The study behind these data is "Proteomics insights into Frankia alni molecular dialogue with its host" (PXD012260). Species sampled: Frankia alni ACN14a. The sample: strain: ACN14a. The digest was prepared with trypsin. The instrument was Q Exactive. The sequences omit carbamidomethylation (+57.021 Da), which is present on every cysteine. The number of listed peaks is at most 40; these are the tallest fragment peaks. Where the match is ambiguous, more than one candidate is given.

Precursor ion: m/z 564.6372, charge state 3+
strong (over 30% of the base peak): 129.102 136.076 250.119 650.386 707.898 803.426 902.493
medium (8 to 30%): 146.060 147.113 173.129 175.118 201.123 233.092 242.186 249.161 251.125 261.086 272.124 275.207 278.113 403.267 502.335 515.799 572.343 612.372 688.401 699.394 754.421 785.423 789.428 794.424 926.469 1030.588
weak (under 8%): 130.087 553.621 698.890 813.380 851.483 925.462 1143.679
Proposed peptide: NYDGVLKVDGEVGAKK [99%]
Bonds covered: 12 of 15 | Protein: Fructose-bisphosphate aldolase (fbaA, Q0RBA8) | Residues: 294-309 | Protein's organism: Frankia alni | Observed mass: 1690.890 Da | Residues the ladder does not order: G4-V5, G10-E11, G13-A14
Peak identities: 250.119 (a2) | 129.102 (y1-H2O) | 136.076 (imm. Y) | 707.898 (y14²⁺) | 902.493 (y9) | 803.426 (y8) | 650.386 (y13²⁺) | 272.124 (int DGV) | 688.401 (y7) | 572.343 (y11²⁺) | 403.267 (y4) | 278.113 (b2) | 1030.588 (y10) | 242.186 (int LK) | 515.799 (y10²⁺) | 147.113 (y1) | 502.335 (y5) | 261.086 (b2-NH3) | 275.207 (y2) | 789.428 (y15²⁺) | 699.394 (y14-H2O²⁺ 13C) | 698.890 (y14-H2O²⁺) | 130.087 (y1-NH3) | 1143.679 (y11)